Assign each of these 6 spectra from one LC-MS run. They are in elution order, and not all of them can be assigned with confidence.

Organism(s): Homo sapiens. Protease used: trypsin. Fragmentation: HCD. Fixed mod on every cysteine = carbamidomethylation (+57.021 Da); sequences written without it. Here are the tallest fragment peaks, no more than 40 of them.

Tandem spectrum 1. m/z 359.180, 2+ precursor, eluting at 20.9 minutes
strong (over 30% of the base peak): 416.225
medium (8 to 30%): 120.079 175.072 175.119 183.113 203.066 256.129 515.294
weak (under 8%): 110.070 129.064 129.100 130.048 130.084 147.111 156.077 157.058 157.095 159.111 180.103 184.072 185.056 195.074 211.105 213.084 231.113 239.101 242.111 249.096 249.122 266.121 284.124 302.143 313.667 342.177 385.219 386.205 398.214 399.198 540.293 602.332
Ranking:
1) N[Deamidated]SVGPSR 99%
Mods: deamidation on N1; Formula: C28H48N10O12; Measured neutral mass: 716.345 Da
Assigned peaks: 416.225: y4, 515.294: y5, 175.119: y1, 203.066: b2, 175.072: a2, 399.198: y4-NH3, 284.124: b3-H2O, 398.214: y4-H2O, 185.056: b2-H2O, 342.177: y3-NH3, 242.111: internal GPS

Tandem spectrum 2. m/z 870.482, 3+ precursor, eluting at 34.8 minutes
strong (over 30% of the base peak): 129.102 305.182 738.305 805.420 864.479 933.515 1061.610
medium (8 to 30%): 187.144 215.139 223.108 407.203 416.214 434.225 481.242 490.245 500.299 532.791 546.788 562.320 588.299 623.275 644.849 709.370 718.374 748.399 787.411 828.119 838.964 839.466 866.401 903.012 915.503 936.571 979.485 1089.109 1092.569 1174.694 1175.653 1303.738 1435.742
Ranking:
1) SYRSEDKILTIEIKKGWKEGTK 99%
Mods: none; Formula: C117H193N31O36; Measured neutral mass: 2608.424 Da
Assigned peaks: 738.305: b6, 805.420: y7, 933.515: y8, 129.102: y1-H2O, 1061.610: y9, 864.479: p-H2O^3+, 305.182: y3, 979.485: b8, 434.225: y4, 1092.569: b9, 866.401: b7, 481.242: b8-H2O^2+, 1174.694: y10, 490.245: b8^2+, 1435.742: b12, 546.788: b9^2+, 1303.738: y11, 787.411: y7-H2O, 915.503: y8-H2O, 623.275: b5, 407.203: b3, 718.374: b12^2+, 903.012: b15^2+, 709.370: b12-H2O^2+, 562.320: y5, 416.214: y4-H2O, 223.108: a2, 839.466: b14^2+ isotope, 748.399: y6, 215.139: internal LT, 644.849: b11-H2O^2+, 187.144: internal LT-CO, 936.571: y16^2+, 500.299: internal KKGW, 838.964: b14^2+

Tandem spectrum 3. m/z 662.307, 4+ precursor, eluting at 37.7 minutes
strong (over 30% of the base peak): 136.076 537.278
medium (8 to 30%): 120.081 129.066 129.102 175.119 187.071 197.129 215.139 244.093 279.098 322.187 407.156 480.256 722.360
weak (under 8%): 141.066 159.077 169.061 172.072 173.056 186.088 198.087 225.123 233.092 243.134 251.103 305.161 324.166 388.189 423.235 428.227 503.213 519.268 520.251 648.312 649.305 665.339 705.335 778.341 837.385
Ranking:
1) EIYDQFGEEGLKGGAGGTDGQGGTFR 90%
Mods: none; Formula: C113H168N32O42; Measured neutral mass: 2645.199 Da
Assigned peaks: 537.278: y5, 136.076: imm(Y), 215.139: a2, 480.256: y4, 279.098: internal YD, 722.360: y7, 120.081: imm(F), 175.119: y1, 407.156: internal YDQ, 322.187: y2, 187.071: internal GE, 129.066: internal GA, 244.093: internal DQ, 648.312: y6-NH3, 665.339: y6, 324.166: y6-H2O^2+, 520.251: y5-NH3, 243.134: b2, 705.335: b12^2+, 423.235: y3, 519.268: y5-H2O, 186.088: internal GQ, 503.213: b4-H2O, 141.066: internal GT-H2O, 388.189: b3-H2O, 225.123: b2-H2O, 837.385: y8, 305.161: y2-NH3, 169.061: internal GE-H2O, 778.341: b6-H2O, 251.103: internal YD-CO, 173.056: internal DG, 159.077: internal GT

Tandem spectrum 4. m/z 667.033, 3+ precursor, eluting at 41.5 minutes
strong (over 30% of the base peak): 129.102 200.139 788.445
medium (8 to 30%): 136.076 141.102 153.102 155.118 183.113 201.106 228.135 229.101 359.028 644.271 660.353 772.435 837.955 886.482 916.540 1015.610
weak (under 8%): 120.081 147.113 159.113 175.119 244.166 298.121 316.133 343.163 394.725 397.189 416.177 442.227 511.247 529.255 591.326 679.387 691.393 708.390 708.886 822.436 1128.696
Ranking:
1) NIPMSVNDIVKPGM[Oxidation]RRR 90%
Mods: oxidation on M14; Formula: C83H147N29O24S2; Measured neutral mass: 1998.077 Da
Assigned peaks: 200.139: a2, 788.445: y6, 886.482: y15^2+, 772.435: y13^2+, 1015.610: y8, 916.540: y7, 228.135: b2, 837.955: y14^2+, 343.163: internal NDI, 394.725: y6^2+, 1128.696: y9, 175.119: y1, 591.326: y15^3+, 691.393: y5, 244.166: y3^2+, 679.387: y11^2+

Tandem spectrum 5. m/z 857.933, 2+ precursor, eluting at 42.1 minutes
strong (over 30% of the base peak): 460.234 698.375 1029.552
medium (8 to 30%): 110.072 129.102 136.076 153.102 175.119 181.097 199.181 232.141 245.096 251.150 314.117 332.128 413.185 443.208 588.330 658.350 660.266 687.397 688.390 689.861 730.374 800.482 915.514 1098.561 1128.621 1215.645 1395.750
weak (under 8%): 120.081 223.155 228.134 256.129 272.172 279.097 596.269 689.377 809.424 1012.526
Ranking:
1) [Carbamyl]-N[Deamidated]IPMSVNDIVKPGMR 99%
Mods: carbamylation on the N-terminus and deamidation on N1; Formula: C72H123N21O23S2; Measured neutral mass: 1713.851 Da
Assigned peaks: 460.234: y4, 1029.552: y9, 588.330: y5, 800.482: y7, 687.397: y6, 175.119: y1, 1215.645: y11, 1128.621: y10, 443.208: y4-NH3, 915.514: y8, 1012.526: y9-NH3

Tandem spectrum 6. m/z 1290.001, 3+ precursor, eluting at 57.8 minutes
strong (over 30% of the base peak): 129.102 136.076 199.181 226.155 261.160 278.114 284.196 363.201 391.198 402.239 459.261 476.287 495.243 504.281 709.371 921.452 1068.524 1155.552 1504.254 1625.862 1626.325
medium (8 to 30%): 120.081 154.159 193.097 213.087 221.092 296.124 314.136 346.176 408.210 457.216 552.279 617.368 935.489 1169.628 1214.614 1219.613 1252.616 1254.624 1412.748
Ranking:
1) IIGYGLPFPKNPDQ[Deamidated]RGDLLIEFEVSFPDTISSSSK 50%
2) IIGYGLPFPKN[Deamidated]PDQRGDLLIEFEVSFPDTISSSSK 40%
Measured neutral mass: 3866.981 Da
Assigned peaks, taking the likeliest candidate: 921.452: y9, 709.371: y7, 504.281: b5, 495.243: y5, 1155.552: y11, 391.198: internal IGYG, 476.287: a5, 1504.254: y27^2+, 129.102: y1-H2O, 1626.325: y29^2+, 136.076: imm(Y), 199.181: a2, 278.114: internal GYG, 284.196: b3, 1068.524: y10, 226.155: internal PK, 120.081: imm(F), 193.097: internal GY-CO, 408.210: y4, 314.136: internal PDT, 213.087: internal PD, 1169.628: b21^2+, 617.368: b6, 1254.624: y12, 221.092: internal GY, 1219.613: y22-H2O^2+, 296.124: internal PDT-H2O, 1412.748: b13, 935.489: b17^2+, 1214.614: y33^3+, 552.279: internal PKNPD